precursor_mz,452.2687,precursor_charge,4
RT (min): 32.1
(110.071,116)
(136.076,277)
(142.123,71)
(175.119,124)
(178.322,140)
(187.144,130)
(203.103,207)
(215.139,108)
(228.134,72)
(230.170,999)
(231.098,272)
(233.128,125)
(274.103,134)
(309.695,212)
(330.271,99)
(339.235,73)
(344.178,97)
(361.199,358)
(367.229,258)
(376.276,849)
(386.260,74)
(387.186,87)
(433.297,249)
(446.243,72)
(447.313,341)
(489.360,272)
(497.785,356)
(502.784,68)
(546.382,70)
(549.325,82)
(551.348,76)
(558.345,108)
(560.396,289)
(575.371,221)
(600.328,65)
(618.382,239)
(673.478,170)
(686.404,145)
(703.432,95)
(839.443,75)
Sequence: ITGDPYK(tmt)VQQAK(tmt), very strong
Modified residues: a TMT 6/10/11-plex tag on K7 and a TMT 6/10/11-plex tag on K12 | Elemental formula: C76[13C]8H138N18[15N]2O23 | Precursor mass error: +0.2 ppm | Matched intensity: 48% | Cleavages seen: 7 of 11 | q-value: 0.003 | From protein: Far upstream element-binding protein 1 (FUBP1, Q96AE4) | Measured neutral mass: 1805.046 Da
Peak labels:
(110.071,116) n/a
(136.076,277) imm. Y
(142.123,71) n/a
(175.119,124) n/a
(178.322,140) n/a
(187.144,130) a2
(203.103,207) n/a
(215.139,108) b2
(228.134,72) n/a
(230.170,999) intact tag
(231.098,272) n/a
(233.128,125) n/a
(274.103,134) internal TGD
(309.695,212) n/a
(330.271,99) n/a
(339.235,73) n/a
(344.178,97) n/a
(361.199,358) n/a
(367.229,258) n/a
(376.276,849) y1
(386.260,74) n/a
(387.186,87) b4
(433.297,249) n/a
(446.243,72) n/a
(447.313,341) y2
(489.360,272) n/a
(497.785,356) n/a
(502.784,68) b7 2+
(546.382,70) n/a
(549.325,82) n/a
(551.348,76) n/a
(558.345,108) y3-NH3
(560.396,289) n/a
(575.371,221) y3
(600.328,65) n/a
(618.382,239) internal PYK(tmt)
(673.478,170) n/a
(686.404,145) y4-NH3
(703.432,95) y4
(839.443,75) n/a

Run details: Sample organism: Homo sapiens. Conditions of this sample: material: cultured cells. The proteins were cleaved with trypsin. The instrument was Orbitrap Fusion Lumos, and the fragmentation method was HCD.